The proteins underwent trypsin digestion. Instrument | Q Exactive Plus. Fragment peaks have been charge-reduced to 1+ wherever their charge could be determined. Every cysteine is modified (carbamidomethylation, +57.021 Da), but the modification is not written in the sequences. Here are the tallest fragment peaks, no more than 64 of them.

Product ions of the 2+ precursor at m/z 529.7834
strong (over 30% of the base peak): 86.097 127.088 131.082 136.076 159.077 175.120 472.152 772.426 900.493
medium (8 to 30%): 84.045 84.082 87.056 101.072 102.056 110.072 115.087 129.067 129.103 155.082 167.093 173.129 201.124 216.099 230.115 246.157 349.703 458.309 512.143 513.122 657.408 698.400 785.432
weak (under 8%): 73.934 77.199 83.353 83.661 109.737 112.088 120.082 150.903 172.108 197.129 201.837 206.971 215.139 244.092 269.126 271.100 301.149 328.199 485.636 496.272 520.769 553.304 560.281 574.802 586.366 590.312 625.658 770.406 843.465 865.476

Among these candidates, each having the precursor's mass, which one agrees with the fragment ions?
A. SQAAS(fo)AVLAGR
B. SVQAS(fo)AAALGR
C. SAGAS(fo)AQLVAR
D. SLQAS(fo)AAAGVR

C - SAGAS(fo)AQLVAR.

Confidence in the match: 90%
Fragment annotation: imm(Q-NH3) at 84.045, imm(L/I) at 86.097, imm(Q) at 101.072, imm(R-NH3) at 112.088, AG internal at 129.067, a2+ at 131.082, b2+ at 159.077, y1+ at 175.120, b3+ at 216.099, GAS(fo) internal at 244.092, y2+ at 246.157, b4-H2O+ at 269.126, y3-NH3+ at 328.199, y4+ at 458.309, y5+ at 586.366, y6+ at 657.408, y7+ at 772.426, y8+ at 843.465, y9+ at 900.493